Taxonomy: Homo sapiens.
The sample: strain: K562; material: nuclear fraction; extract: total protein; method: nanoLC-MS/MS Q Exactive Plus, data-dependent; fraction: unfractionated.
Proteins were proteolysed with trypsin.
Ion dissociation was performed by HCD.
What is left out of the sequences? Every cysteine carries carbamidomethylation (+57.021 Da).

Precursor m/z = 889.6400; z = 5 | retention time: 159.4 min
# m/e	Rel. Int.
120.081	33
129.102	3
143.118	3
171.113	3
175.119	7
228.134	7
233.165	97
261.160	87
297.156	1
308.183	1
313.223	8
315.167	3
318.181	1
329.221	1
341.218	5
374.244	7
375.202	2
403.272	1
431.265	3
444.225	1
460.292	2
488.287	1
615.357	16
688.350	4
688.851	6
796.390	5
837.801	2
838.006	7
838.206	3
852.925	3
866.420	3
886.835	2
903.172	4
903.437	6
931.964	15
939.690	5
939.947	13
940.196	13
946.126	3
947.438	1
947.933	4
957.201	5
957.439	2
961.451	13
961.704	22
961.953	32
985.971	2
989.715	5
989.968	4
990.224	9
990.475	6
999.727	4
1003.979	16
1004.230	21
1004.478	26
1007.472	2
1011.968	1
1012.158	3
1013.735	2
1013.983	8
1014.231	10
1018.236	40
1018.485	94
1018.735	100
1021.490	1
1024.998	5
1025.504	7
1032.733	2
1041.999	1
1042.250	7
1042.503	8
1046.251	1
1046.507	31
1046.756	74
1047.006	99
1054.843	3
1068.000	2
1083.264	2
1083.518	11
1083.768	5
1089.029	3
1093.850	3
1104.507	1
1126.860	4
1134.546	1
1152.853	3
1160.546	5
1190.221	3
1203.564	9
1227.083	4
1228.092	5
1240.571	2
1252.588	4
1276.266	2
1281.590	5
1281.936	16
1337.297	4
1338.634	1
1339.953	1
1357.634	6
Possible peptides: {"LFIGGLSFETTDESLRSHFEQWGTLTDCVVMRDPNTKR as its M+1 isotope": "90%"}
PTMs: only the fixed ones
Elemental formula: C194H300N54O62S2
Theoretical neutral mass: 4442.1424 Da
Intensity explained: 31%
Bonds covered: 19 of 37
Precursor neutral mass: 4443.164 Da (M+1 peak)
Residues whose order the peaks leave open: L1-F2, T11-D12, E13-H18, F19-E20, G23-T24, T26-D27, C28-D33, P34-K37
Interpreted peaks:
y1 +R 175.119
y5 615.357
y5 2+ 308.183
y11 2+ 688.350
y13 2+ +TD 796.390
y14 2+ +L 852.925
y16 2+ +GT 931.964
y17 2+ +W 1024.998
y18 2+ +Q 1089.029
y20 2+ +FE 1227.083
y26 3+ 1054.843
y28 3+ +TD 1126.860
y29 3+ +T 1160.546
y30 3+ +E 1203.564
y31 3+ +F 1252.588
y32 3+ +S 1281.590
b2 +LF 261.160
b3 +I 374.244
b4 +G 431.265
b5 +G 488.287
a2 233.165
a4 403.272
a5 460.292
int. IGG 228.134
int. GGLS 315.167
int. FIG 318.181
int. IGGL 341.218
int. FIGG 375.202
immonium F 120.081
y11 2+ isotope 688.851
y17 2+ isotope 1025.504